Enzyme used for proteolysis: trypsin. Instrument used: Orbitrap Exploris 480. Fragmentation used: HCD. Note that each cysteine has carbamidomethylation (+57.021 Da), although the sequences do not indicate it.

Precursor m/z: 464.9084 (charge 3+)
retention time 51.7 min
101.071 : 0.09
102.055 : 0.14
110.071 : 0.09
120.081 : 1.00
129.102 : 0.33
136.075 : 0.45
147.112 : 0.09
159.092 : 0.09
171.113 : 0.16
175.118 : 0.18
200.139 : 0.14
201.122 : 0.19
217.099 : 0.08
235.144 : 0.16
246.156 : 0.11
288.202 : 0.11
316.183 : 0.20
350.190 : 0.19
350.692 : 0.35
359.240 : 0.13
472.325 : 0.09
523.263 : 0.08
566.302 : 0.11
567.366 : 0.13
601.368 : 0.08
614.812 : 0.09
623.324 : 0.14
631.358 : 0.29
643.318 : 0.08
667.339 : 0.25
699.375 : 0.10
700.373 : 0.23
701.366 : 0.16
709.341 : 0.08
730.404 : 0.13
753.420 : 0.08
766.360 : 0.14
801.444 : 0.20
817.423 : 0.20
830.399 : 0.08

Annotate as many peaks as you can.
y1 +R 175.118, y2 +A 246.156, y3 +I 359.240, y4 +L 472.325, y5 +E 601.368, y6 +E 730.404, y7 +A 801.444, y10++ +SDK 566.302, y11++ +N 623.324, y11-NH3++ 614.812, E immonium 102.055, F immonium 120.081

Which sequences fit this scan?
  FNSDKAEELIAR: confident

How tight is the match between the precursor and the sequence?
The deviation from the calculated m/z of 464.9088 is -0.8 ppm.